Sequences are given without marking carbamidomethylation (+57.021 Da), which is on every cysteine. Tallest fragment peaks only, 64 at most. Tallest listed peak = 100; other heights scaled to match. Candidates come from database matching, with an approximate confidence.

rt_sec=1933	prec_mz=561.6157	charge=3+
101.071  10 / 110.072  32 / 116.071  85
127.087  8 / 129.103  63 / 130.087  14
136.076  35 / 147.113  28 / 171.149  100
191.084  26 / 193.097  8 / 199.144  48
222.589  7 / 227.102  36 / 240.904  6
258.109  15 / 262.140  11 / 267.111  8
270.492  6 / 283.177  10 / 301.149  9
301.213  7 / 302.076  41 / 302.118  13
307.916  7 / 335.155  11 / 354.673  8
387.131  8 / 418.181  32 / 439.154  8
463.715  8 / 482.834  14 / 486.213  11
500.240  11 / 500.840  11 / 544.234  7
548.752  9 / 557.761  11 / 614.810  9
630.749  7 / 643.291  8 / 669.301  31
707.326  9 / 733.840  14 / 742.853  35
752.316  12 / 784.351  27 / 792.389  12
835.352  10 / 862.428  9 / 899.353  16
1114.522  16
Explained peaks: 147.113 = y1; 862.428 = y7; 1114.522 = y9; 557.761 = y9²⁺; 742.853 = y13²⁺; 792.389 = y14²⁺; 199.144 = b2; 129.103 = y1-H2O; 130.087 = y1-NH3; 548.752 = y9-H2O²⁺; 733.840 = y13-H2O²⁺; 171.149 = a2; 258.109 = internal AGE; 110.072 = imm H
Proposed sequence: VVAGELN[+0.9840]HDDTEVRK - 98%
Modifications: deamidation on N7
Monoisotopic mass: 1681.8271 Da
Error: -1.1 ppm
Matched intensity: 41%
Backbone bonds with an ion: 5 of 14
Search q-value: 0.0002
Measured neutral mass: 1681.825 Da
Order not fixed by the main ion series: A3-L6, N7-H8, D9-R14

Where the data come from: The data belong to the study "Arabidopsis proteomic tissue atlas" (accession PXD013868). Material from Arabidopsis thaliana was analysed. Sample details: strain: Columbia-0; genotype: wild type. The digestion used trypsin. Instrument: Q Exactive HF (fragmentation by HCD).